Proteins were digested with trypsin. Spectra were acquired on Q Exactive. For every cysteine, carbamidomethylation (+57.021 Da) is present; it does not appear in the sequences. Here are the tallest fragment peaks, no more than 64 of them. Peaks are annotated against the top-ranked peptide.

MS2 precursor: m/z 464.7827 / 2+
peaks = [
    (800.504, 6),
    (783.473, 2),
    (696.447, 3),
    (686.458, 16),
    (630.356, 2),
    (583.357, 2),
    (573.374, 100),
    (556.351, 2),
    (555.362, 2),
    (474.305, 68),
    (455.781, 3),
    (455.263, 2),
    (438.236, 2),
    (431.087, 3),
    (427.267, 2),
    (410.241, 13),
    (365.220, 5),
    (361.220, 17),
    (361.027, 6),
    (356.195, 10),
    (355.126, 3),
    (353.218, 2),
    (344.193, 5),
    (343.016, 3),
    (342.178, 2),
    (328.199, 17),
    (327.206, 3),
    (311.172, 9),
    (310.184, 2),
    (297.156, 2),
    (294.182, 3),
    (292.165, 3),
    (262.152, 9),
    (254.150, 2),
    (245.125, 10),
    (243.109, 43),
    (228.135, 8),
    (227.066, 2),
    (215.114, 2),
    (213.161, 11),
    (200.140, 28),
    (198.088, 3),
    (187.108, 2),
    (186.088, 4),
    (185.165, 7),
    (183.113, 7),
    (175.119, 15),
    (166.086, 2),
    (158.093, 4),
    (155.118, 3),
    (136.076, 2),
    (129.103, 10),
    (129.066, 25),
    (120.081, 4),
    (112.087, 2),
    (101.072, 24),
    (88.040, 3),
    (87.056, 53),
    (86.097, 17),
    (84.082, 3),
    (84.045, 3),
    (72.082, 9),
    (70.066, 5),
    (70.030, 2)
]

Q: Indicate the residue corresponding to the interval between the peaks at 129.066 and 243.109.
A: gap=114.043; residue=asparagine (N); residue mass=114.043

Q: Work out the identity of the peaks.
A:
  175.119 y1
  262.152 y2
  361.220 y3
  474.305 y4
  573.374 y5
  686.458 y6
  800.504 y7
  129.066 b2
  243.109 b3
  356.195 b4
  455.263 b5
  158.093 y1-NH3
  245.125 y2-NH3
  344.193 y3-NH3
  555.362 y5-H2O
  556.351 y5-NH3
  783.473 y7-NH3
  427.267 y8-H2O(2+)
  438.236 b5-NH3
  101.072 a2
  215.114 a3
  328.199 a4
  455.781 precursor-H2O(2+)
  185.165 IV-CO internal
  186.088 AN internal
  187.108 VS internal
  200.140 NI-CO internal
  213.161 IV internal
  228.135 NI internal
  327.206 NIV internal
  72.082 immonium V
  86.097 immonium L/I
  87.056 immonium N
  112.087 immonium R-NH3

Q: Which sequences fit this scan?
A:
- GANIVLVSR: 0.99

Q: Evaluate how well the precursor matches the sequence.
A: We calculate m/z 464.7824, so the error is +0.7 ppm.

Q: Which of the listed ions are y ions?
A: y1, y2, y3, y4, y5, y6 and y7.

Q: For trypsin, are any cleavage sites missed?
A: Zero.

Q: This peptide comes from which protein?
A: 3-dehydrosphinganine reductase (MDCFG202_LOCUS409306, A0A9N8RJP3, Gibberella zeae), residues 82 to 90; number of other genes with the same peptide: 1.